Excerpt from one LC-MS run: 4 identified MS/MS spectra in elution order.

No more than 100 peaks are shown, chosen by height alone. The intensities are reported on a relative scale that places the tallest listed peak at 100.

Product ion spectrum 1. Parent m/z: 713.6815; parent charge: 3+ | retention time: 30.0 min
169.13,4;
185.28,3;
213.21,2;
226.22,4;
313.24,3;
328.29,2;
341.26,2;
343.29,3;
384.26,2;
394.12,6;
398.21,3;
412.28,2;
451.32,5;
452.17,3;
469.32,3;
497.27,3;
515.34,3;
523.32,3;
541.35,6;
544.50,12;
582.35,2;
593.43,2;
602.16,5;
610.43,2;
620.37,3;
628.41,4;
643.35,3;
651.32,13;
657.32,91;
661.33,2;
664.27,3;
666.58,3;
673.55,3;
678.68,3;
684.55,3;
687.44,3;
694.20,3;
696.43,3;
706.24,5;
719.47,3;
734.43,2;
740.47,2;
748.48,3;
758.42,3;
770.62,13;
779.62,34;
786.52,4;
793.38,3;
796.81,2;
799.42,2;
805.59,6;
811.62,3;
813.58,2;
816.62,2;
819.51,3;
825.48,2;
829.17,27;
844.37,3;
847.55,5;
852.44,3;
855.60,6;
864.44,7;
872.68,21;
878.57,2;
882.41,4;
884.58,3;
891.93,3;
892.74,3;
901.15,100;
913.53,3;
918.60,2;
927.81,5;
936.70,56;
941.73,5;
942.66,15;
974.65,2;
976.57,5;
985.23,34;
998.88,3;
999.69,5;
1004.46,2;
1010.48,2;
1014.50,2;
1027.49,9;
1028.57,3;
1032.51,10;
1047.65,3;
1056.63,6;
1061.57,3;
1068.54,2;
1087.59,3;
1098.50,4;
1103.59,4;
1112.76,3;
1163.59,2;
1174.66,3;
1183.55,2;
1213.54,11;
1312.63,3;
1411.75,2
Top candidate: GLPAGSVEPEDADDLERAAAR
Match confidence: firm, 99%
Could also be: none close
Chemical formula: C88H143N27O35 | Measured neutral mass: 2138.023 Da
Peaks accounted for: 786.52 = y7, 1087.59 = y10, 779.62 = y14(2+), 829.17 = y15(2+), 872.68 = y16(2+), 901.15 = y17(2+), 936.70 = y18(2+), 985.23 = y19(2+), 657.32 = y19(3+), 582.35 = b7, 770.62 = y14-H2O(2+), 1032.51 = y20-H2O(2+), 544.50 = y10(2+) or y5, 651.32 = y19-H2O(3+) or y19-NH3(3+)

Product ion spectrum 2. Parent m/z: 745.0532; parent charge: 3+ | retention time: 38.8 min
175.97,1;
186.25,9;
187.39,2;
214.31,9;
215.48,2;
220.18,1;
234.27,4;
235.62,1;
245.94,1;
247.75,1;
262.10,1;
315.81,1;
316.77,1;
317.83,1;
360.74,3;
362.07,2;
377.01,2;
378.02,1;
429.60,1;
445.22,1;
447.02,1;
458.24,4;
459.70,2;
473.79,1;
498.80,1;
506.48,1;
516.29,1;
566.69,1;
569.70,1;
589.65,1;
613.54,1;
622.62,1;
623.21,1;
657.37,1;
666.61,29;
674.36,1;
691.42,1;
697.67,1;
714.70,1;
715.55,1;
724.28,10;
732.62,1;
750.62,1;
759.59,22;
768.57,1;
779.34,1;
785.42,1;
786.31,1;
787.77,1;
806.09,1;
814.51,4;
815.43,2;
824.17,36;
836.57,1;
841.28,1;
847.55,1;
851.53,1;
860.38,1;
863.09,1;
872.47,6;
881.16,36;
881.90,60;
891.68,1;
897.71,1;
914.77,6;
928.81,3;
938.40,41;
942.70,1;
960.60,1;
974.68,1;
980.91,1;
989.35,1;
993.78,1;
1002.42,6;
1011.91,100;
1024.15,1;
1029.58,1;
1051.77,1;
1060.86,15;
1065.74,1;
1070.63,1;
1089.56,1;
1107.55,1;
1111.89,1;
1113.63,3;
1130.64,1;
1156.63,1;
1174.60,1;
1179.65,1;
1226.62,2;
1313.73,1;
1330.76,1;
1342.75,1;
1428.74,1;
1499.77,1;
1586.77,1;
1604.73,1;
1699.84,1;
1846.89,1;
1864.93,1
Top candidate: IVFLDEADSLTDEAQAALRR
Match confidence: good, 90%
Could also be: none close
Chemical formula: C96H157N27O34 | Measured neutral mass: 2232.138 Da
Peaks accounted for: 914.77 = y8, 458.24 = y8(2+), 881.16 = y16(2+), 1060.86 = y19(2+), 1113.63 = y10-NH3, 814.51 = y15-H2O(2+)

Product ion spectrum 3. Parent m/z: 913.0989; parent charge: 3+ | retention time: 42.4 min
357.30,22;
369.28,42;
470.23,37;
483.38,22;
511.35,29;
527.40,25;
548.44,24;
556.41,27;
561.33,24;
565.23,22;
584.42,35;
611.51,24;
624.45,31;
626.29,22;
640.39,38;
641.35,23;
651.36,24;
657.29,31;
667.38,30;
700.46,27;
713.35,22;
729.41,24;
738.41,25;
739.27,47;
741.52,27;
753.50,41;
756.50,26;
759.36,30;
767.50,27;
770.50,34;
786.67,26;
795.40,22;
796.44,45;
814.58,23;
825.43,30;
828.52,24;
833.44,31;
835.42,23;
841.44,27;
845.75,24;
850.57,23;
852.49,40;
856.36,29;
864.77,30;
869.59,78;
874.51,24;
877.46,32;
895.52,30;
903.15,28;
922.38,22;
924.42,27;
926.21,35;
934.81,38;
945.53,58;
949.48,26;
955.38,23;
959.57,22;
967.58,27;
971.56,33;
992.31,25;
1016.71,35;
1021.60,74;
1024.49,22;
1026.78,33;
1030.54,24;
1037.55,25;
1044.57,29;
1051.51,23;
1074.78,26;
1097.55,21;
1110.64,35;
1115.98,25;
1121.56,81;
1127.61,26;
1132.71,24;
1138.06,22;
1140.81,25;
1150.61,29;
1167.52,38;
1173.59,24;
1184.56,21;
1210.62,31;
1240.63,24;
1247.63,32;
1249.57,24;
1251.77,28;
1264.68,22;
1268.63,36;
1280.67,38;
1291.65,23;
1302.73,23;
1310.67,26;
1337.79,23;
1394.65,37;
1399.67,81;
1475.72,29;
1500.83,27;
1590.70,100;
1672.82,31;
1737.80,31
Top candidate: IDALNDAGVPVGDTPEEVADHVEDFL
Match confidence: firm, 99%
Could also be: none close
Chemical formula: C119H181N29O45 | Measured neutral mass: 2736.275 Da
Peaks accounted for: 759.36 = y6, 874.51 = y7, 945.53 = y8, 1044.57 = y9, 1173.59 = y10, 1302.73 = y11, 1399.67 = y12, 700.46 = y12(2+), 1500.83 = y13, 1672.82 = y15, 934.81 = y17(2+), 527.40 = b5, 713.35 = b7, 770.50 = b8, 869.59 = b9, 741.52 = y6-H2O, 949.48 = b10-NH3

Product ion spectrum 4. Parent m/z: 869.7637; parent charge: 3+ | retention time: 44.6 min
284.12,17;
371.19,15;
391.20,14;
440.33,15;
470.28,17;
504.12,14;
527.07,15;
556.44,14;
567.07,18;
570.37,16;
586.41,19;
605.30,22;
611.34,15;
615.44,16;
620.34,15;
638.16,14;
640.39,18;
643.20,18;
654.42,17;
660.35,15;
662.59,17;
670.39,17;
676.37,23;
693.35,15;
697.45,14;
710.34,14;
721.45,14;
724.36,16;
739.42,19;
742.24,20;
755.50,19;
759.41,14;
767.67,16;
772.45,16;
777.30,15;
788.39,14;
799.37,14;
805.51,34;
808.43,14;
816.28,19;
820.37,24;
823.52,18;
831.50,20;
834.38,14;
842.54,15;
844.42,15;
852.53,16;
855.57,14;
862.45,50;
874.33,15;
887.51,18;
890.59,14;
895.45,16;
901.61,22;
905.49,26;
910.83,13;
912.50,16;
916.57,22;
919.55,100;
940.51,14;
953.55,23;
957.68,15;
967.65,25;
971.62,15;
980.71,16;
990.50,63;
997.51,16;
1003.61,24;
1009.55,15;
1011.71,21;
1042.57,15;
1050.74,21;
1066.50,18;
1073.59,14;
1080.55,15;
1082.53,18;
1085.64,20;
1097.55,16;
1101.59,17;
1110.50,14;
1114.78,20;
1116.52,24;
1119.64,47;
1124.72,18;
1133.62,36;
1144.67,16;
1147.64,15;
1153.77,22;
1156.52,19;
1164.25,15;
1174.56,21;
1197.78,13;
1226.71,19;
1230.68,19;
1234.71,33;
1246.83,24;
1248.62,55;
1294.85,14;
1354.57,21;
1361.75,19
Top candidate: VTADAFTAGAVELIEEAGGEATLSER
Match confidence: firm, 99%
Could also be: none close
Chemical formula: C111H179N29O43 | Measured neutral mass: 2606.269 Da
Peaks accounted for: 391.20 = y3, 676.37 = y6, 805.51 = y7, 862.45 = y8, 919.55 = y9, 990.50 = y10, 1119.64 = y11, 1248.62 = y12, 1361.75 = y13, 834.38 = b9, 905.49 = b10, 1133.62 = b12, 788.39 = y7-NH3, 844.42 = y8-H2O, 1101.59 = y11-H2O, 759.41 = b8-H2O, 605.30 = b6 or y5, 887.51 = y17(2+) or b10-H2O

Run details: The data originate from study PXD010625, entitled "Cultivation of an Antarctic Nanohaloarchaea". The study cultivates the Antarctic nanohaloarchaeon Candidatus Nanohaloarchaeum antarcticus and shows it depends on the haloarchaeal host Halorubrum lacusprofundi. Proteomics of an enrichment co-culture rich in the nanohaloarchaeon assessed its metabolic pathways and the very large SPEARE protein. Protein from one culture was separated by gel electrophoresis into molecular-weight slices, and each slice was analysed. Sample details: run type: fraction series; organism: Candidatus Nanohaloarchaeum antarcticus with Halorubrum lacusprofundi (enrichment co-culture); material: cells (whole cell protein extract); extract: SDS-PAGE gel slice, in-gel trypsin digest; fraction: gel slice below 52 kDa. Enzyme: trypsin. Spectra were acquired on Orbitrap Fusion Lumos. Fragment masses are of low resolution, good to about 0.5 m/z.